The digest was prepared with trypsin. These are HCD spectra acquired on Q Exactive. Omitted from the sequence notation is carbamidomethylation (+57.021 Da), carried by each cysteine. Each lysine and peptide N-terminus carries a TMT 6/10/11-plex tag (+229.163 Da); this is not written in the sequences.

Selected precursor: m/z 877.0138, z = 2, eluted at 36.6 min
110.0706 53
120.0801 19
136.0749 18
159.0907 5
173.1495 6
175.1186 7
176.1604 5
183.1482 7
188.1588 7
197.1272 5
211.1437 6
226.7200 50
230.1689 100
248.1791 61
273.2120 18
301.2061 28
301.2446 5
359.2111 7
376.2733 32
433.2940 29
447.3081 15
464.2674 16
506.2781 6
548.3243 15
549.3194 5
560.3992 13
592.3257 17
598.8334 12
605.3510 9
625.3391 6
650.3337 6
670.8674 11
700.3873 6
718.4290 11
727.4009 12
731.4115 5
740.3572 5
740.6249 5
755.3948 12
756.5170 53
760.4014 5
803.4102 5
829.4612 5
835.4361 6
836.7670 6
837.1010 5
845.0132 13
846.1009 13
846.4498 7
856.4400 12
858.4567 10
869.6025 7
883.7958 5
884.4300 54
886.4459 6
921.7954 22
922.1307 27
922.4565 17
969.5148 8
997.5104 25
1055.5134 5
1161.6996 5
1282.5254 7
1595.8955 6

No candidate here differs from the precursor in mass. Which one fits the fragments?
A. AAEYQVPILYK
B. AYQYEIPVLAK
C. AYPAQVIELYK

Option B: AYQYEIPVLAK. b and y ion matches: 2 for A, 12 for B and 4 for C.

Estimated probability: 99%
Peak identities: 376.2733 is y1, 447.3081 is y2, 560.3992 is y3, 756.5170 is y5, 869.6025 is y6, 1161.6996 is y8, 301.2061 is b1, 464.2674 is b2, 592.3257 is b3, 755.3948 is b4, 884.4300 is b5, 997.5104 is b6, 273.2120 is a1, 727.4009 is a4, 856.4400 is a5, 969.5148 is a6, 136.0749 is immonium Y, 230.1689 is tag ion